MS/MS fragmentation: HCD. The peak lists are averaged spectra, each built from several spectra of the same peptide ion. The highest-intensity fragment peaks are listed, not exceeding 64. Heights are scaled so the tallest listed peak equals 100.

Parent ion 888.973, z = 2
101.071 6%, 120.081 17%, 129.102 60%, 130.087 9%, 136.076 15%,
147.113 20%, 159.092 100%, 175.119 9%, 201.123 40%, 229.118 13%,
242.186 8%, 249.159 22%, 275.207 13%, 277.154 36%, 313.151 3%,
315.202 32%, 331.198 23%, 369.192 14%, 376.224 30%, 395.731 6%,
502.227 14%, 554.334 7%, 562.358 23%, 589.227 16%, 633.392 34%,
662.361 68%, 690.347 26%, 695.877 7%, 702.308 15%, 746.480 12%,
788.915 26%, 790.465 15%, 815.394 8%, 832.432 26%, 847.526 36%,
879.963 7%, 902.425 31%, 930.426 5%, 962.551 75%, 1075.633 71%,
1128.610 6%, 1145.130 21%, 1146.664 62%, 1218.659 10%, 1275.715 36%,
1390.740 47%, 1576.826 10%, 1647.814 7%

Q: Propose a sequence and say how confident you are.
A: ISWDEALDTIASSLKK
Conf.: almost certain, 99%

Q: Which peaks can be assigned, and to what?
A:
- 159.09: imm W
- 962.55: y9
- 1075.63: y10
- 1146.66: y11
- 129.10: y1-H2O
- 1390.74: y13
- 201.12: b2
- 1275.72: y12
- 847.53: y8
- 633.39: y6
- 902.43: a8
- 788.92: y14 2+
- 832.43: y15 2+
- 562.36: y5
- 147.11: y1
- 702.31: b6
- 502.23: b4
- 369.19: b3-H2O
- 229.12: internal-LD
- 275.21: y2
- 746.48: y7
- 1576.83: y14
- 130.09: y1-NH3
- 242.19: internal-LK
- 815.39: b7
- 879.96: parent-H2O 2+
- 695.88: y13 2+
- 930.43: b8